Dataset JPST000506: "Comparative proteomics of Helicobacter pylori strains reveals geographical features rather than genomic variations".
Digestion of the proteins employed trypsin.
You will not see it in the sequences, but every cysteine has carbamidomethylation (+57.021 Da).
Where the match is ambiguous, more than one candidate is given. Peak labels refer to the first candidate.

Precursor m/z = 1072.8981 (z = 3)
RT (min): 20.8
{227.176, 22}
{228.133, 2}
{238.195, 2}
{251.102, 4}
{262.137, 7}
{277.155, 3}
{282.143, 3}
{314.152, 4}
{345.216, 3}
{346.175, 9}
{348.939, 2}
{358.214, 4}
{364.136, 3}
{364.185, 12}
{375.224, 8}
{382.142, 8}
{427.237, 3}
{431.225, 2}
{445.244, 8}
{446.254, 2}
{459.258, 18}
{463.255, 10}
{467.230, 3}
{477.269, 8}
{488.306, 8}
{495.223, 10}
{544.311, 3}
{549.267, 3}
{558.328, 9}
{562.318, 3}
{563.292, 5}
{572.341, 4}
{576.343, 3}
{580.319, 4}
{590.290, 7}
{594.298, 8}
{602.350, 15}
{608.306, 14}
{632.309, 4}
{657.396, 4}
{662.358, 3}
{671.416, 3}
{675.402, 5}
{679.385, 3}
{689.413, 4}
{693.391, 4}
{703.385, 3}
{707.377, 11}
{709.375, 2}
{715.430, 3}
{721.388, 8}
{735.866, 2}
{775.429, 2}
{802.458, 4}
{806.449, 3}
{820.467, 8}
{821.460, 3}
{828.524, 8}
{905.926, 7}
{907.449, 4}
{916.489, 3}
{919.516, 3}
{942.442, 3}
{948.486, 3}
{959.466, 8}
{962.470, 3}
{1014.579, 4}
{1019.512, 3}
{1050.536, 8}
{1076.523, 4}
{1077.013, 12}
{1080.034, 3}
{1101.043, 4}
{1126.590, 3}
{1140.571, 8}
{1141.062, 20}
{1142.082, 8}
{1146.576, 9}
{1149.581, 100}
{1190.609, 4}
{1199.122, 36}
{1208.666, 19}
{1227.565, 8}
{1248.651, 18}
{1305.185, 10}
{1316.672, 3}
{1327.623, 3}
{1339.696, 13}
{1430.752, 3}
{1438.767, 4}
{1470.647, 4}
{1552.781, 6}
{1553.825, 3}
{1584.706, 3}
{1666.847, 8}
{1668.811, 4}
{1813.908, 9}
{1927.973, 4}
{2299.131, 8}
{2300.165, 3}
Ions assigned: 227.176 [b2], 228.133 [int. LN], 251.102 [int. SY], 262.137 [y2], 277.155 [int. YL], 346.175 [int. SYL-H2O], 358.214 [b3], 364.185 [int. SYL], 375.224 [y3], 382.142 [int. MSY], 427.237 [b4-H2O], 445.244 [b4], 463.255 [int. SYLV], 488.306 [y4], 495.223 [int. LMSY], 590.290 [b5-H2O], 602.350 [y5], 608.306 [b5], 703.385 [b6-H2O], 715.430 [y6], 721.388 [b6], 802.458 [b7-H2O], 820.467 [b7], 828.524 [y7], 907.449 [y16++], 919.516 [b8], 1014.579 [y9], 1050.536 [y19++], 1101.043 [y20++], 1140.571 [y21-H2O++], 1141.062 [y21-NH3++], 1149.581 [y21++], 1190.609 [y22-NH3++], 1199.122 [y22++], 1208.666 [y11], 1248.651 [y23++], 1305.185 [y24++], 1339.696 [y12], 1438.767 [y13], 1666.847 [y15], 1813.908 [y16], 1927.973 [y17]
Leading candidate: LLMSYLVVPTTANFNNVMHGGELLNLLDK
Confidence: almost certain
Next best: n/a
Theoretical neutral mass: 3215.6723 Da | Precursor mass error: +0.1 ppm | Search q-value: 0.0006 | Protein: Protein VdlD (vdlD, P0A0Q7) | Protein positions: 24-52 | Species: Helicobacter pylori | Precursor neutral mass: 3215.672 Da